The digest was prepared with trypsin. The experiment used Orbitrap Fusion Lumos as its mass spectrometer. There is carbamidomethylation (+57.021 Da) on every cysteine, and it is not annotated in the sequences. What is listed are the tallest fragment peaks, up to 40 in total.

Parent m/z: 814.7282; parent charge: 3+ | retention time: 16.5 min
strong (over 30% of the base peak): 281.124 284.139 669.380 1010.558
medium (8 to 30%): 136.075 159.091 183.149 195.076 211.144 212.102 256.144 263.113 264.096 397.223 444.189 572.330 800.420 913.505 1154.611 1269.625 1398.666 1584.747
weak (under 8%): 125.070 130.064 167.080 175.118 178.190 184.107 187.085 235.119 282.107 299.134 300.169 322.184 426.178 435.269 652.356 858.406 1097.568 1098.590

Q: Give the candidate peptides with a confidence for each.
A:
* NPSYPWLWEDGSPLMPHLFR: 0.99

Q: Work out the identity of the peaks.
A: 136.075: imm. Y | 159.091: imm. W | 175.118: y1 | 183.149: internal PL-CO | 184.107: a2 | 195.076: b2-NH3 | 211.144: internal PL | 212.102: b2 | 235.119: internal PH | 256.144: internal PW-CO | 281.124: b3-H2O | 282.107: b3-NH3 | 284.139: internal PW | 299.134: b3 | 300.169: internal WL | 322.184: y2 | 397.223: internal PWL | 435.269: y3 | 444.189: b4-H2O | 572.330: y4 | 652.356: y5-NH3 | 669.380: y5 | 800.420: y6 | 858.406: b7 | 913.505: y7 | 1010.558: y8 | 1154.611: y10 | 1269.625: y11 | 1398.666: y12 | 1584.747: y13

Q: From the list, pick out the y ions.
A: y1, y2, y3, y4, y5, y6, y7, y8, y10, y11, y12 and y13.

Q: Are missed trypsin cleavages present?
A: Missed cleavages: none.

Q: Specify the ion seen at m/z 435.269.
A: You are looking at y3 at m/z 435.269, which corresponds to the last 3 residues (LFR), charge 1+.

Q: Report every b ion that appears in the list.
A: b2, b3 and b7.